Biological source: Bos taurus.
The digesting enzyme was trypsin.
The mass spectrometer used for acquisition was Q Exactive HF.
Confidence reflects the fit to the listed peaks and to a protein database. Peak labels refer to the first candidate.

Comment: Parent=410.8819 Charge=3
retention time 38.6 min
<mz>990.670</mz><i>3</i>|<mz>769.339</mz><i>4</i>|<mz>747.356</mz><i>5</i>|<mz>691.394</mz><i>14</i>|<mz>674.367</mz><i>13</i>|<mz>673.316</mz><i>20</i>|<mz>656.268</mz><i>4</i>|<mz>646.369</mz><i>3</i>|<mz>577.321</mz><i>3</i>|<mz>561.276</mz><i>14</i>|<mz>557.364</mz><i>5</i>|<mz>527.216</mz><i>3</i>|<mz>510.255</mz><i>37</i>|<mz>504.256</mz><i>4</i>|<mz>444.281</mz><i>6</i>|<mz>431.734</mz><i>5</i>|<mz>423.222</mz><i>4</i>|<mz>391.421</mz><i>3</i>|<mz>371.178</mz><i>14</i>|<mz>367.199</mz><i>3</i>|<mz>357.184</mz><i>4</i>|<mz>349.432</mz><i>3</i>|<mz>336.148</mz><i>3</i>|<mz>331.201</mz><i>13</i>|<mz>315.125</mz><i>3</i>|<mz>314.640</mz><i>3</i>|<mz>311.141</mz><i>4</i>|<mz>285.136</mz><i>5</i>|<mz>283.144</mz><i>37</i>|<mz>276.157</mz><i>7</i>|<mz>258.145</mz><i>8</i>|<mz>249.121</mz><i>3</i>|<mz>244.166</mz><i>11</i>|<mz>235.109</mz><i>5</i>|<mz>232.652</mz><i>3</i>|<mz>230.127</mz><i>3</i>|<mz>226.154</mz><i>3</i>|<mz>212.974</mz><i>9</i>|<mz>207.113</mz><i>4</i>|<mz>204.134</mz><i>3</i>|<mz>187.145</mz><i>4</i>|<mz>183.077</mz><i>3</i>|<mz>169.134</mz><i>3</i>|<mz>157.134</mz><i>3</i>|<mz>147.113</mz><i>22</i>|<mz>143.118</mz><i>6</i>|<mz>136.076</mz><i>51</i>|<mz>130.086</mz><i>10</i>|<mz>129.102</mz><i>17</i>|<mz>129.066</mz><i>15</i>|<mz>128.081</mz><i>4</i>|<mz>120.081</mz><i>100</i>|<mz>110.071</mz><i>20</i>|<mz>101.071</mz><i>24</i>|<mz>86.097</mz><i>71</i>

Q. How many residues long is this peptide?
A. It has 11 residues.

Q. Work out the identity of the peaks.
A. 147.113 y1 +K, 244.166 y2 +P, 331.201 y3 +S, 444.281 y4 +I, 557.364 y5 +L, 285.136 b2 +HF, 129.102 y1-H2O, 130.086 y1-NH3, 226.154 y2-H2O, 656.268 b6-H2O, 769.339 b7-H2O, 86.097 imm L/I, 110.071 imm H, 120.081 imm F

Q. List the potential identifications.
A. HFC(+71.04)GGTLISPK (confidence 99%)

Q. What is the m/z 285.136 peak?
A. The ion observed at m/z 285.136 is b2. It represents the first 2 residues (HF), charge 1+.

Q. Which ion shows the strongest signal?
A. The peak at m/z 120.081 is imm F: the immonium ion of phenylalanine.

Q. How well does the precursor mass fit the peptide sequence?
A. The calculated value is m/z 410.8815, and the resulting error is +1.0 ppm.

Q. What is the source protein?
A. Plasminogen (PLG, P06868), residues 607 to 617.